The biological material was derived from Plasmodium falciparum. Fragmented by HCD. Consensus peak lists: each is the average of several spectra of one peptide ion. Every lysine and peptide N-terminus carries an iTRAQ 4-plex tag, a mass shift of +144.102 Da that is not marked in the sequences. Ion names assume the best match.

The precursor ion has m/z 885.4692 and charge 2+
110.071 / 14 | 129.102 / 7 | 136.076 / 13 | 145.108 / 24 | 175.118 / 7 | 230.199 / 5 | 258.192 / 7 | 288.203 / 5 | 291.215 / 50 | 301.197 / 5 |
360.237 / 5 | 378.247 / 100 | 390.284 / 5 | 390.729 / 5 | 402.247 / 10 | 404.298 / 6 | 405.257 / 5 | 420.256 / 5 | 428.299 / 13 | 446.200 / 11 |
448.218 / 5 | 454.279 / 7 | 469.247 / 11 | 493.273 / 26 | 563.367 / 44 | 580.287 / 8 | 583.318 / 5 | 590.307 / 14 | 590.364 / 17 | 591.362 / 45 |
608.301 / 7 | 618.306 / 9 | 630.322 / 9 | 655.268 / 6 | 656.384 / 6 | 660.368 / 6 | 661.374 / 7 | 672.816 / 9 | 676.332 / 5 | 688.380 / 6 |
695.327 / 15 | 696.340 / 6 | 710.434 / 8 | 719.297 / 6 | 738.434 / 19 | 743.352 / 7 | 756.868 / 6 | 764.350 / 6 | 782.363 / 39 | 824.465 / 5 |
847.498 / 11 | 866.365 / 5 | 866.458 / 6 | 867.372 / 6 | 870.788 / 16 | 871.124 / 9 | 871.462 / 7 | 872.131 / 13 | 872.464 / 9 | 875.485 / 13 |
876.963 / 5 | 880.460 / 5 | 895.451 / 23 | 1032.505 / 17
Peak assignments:
291.22: y1 +K
378.25: y2 +S
493.27: y3 +D
608.30: y4 +D
695.33: y5 +S
782.36: y6 +S
895.45: y7 +I
448.22: y7^2+
1032.51: y8 +H
756.87: y12^2+
258.19: b1 +I
428.30: b3 +IG
591.36: b4 +Y
738.43: b5 +F
875.49: b6 +H
360.24: y2-H2O
764.35: y6-H2O
630.32: b10-H2O^2+
230.20: a1
563.37: a4
710.43: a5
847.50: a6
876.96: p-NH3^2+
110.07: imm H
136.08: imm Y
145.11: intact tag
696.34: y5 isotope
Putative IDs:
1. IIGYFHISSDDSK: 99%
PTMs: only the fixed ones; Molecular formula: C75[13C]6H124N18[15N]2O24; Calculated mass: 1768.9239 Da; Explained intensity: 66%; Bond coverage: 11 of 12; Order not fixed by the main ion series: I2-G3